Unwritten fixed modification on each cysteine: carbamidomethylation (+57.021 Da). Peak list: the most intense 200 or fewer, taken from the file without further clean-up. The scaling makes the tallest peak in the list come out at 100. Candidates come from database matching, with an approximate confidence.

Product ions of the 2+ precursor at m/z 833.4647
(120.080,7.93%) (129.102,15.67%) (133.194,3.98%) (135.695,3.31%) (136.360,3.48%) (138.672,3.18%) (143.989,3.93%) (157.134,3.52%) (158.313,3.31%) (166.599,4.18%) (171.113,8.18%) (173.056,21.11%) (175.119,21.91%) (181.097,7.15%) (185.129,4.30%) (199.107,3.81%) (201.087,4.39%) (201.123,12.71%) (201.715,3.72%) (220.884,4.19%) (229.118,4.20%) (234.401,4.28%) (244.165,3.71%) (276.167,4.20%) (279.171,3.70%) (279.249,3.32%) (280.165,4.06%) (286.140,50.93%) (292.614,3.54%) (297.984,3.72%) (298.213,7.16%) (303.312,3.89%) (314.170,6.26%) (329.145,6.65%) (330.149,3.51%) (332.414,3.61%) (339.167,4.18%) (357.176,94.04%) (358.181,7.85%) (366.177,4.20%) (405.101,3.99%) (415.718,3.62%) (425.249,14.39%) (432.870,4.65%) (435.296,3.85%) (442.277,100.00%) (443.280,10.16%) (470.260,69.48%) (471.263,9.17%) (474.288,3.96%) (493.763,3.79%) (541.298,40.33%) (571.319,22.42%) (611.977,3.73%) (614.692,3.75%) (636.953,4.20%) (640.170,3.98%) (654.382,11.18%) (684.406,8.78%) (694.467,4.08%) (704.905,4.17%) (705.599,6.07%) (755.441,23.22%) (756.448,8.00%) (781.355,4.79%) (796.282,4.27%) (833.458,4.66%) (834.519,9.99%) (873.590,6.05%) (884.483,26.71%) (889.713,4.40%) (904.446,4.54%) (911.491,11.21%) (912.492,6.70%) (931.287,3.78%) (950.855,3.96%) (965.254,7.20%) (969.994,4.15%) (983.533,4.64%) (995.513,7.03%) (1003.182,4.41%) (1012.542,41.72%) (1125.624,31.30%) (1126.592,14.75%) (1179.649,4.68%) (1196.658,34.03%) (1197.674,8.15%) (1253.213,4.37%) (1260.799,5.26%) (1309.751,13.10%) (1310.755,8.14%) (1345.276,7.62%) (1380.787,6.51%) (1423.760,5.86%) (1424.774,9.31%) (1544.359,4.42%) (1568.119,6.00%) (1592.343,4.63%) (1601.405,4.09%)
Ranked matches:
1. (+43.01)-ELALALQEALEPAVR (very high)
Mods: carbamylation on the N-terminus | Monoisotopic mass: 1664.9097 Da | Explained intensity: 70% | Protein match: Exosome complex component MTR3 (EXOSC6, Q5RKV6) | Residues: 121-135 | Precursor neutral mass: 1664.915 Da
Fragment matches: internal-LA-CO (157.134); internal-AV (171.113); b1 (173.056); y1 (175.119); internal-LA (185.129); internal-EA (201.087); b2 (286.140); internal-LAL (298.213); internal-EAL (314.170); internal-QEA (329.145); b3-H2O (339.167); b3 (357.176); b3 M+1 (358.181); y4-NH3 (425.249); y4 (442.277); y4 M+1 (443.280); b4 (470.260); b4 M+1 (471.263); b5 (541.298); y5 (571.319); b6 (654.382); y6 (684.406); y7 (755.441); y7 M+1 (756.448); prec 2+ (833.458); y8 (884.483); b8 (911.491); b8 M+1 (912.492); y9-NH3 (995.513); y9 (1012.542); y10 (1125.624); y11 (1196.658); y12 (1309.751); y12 M+1 (1310.755); y13 (1380.787)

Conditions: The sample originates from Homo sapiens. Sample details: clinical group: histologically normal; time: fetal; material: ovary; extract: basic reversed-phase peptide fractionation; method: basic reversed-phase fractionation, LTQ Orbitrap Elite; fraction: 16. Digest: trypsin. Spectra were acquired by HCD fragmentation.